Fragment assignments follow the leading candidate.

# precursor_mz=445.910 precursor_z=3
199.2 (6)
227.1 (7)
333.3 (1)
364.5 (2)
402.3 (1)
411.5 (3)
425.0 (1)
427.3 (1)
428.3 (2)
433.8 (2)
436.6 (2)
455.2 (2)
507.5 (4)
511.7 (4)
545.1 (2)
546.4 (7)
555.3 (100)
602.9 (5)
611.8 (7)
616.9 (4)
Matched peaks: 199.2 a2 | 227.1 b2 | 555.3 y9^2 | 602.9 y10-18^2 | 611.8 y10^2
Match: LLSLEDTLHER(+10.01)
ID confidence: 0.99
Formula: C51[13C]6H96N12[15N]4O20 | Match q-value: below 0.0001 | Observed mass: 1334.708 Da | Order not shown by the fragments: S3-R11

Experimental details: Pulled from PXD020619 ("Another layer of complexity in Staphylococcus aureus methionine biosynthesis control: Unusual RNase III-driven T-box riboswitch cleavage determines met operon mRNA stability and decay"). Organism(s): Staphylococcus aureus subsp. aureus str. Newman. The peptides come from proteins digested with trypsin. Low-resolution MS/MS; allow 0.5 m/z on fragment masses.